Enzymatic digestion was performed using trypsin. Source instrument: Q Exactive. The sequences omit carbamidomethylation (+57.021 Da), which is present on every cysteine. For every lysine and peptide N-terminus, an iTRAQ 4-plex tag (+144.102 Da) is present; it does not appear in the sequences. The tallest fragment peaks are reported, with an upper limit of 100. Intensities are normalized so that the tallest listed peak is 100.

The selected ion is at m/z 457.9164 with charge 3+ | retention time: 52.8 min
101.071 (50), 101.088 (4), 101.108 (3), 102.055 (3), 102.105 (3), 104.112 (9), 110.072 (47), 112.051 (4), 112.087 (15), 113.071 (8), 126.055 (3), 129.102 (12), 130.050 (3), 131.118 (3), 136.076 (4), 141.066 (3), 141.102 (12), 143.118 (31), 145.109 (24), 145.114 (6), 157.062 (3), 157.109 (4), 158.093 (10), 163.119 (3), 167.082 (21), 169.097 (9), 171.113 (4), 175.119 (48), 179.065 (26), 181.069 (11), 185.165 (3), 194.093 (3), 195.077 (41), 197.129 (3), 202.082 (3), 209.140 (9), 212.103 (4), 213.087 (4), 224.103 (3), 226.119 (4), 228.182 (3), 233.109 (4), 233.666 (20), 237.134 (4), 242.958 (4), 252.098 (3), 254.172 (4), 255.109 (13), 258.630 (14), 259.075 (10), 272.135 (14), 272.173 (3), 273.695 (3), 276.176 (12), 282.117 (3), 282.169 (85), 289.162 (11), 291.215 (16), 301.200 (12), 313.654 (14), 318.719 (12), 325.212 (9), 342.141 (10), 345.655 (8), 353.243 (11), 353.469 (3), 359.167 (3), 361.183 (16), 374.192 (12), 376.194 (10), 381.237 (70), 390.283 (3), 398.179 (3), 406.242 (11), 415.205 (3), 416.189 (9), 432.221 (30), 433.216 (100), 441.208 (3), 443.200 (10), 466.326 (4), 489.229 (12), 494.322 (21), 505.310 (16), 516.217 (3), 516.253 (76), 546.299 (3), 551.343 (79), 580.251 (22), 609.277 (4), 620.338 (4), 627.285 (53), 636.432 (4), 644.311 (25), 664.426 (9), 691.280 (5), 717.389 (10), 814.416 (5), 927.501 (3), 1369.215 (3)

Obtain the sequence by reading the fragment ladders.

For the precursor at m/z 457.9164 in charge state 3+, the neutral mass is 1370.727 Da.

With water plus a proton (19.018) as the starting point, the y ladder from the C-terminus reads:
y1 175.119: +156.101 = R
y2 289.162: +114.043 = N
y3 376.194: +87.032 = S
y4 433.216: +57.022 = G
y5 580.251: +147.035 = M(+15.99)
How far from the last y ion to MH+? 791.48 = unidentified residues

The b-ion series, read from the N-terminus, with a start of 1.007 (one proton):
b1 282.169: +281.162 = H with the terminal +144.10
b2 381.237: +99.068 = V
b3 494.322: +113.085 = L/I
b4 551.343: +57.021 = G
b5 664.426: +113.083 = L/I

Joining the ladders at b 664.426 and y 580.251: 128.06 = Q

HVIGLQM(+15.99)GSNR matches; calculated mass 1370.721 Da. These steps cannot tell L from I.

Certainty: confident
Fragment ions: 101.071 [imm. Q]; 110.072 [imm. H]; 112.087 [imm. R-NH3]; 143.118 [int IG-CO]; 145.109 [tag ion]; 157.109 [y1-H2O]; 158.093 [y1-NH3]; 171.113 [int IG]; 175.119 [y1]; 202.082 [int SN]; 254.172 [a1]; 272.135 [y2-NH3]; 276.176 [b4++]; 282.117 [y5-NH3++]; 282.169 [b1]; 289.162 [y2]; 345.655 [y6-H2O++]; 353.243 [a2]; 359.167 [y3-NH3]; 376.194 [y3]; 381.237 [b2]; 415.205 [y4-H2O]; 416.189 [y4-NH3]; 433.216 [y4]; 466.326 [a3]; 494.322 [b3]; 516.253 [y5-CH4SO]; 551.343 [b4]; 580.251 [y5]; 636.432 [a5]; 644.311 [y6-CH4SO]; 664.426 [b5]; 691.280 [y6-NH3]; 814.416 [y8-CH4SO]; 927.501 [y9-CH4SO]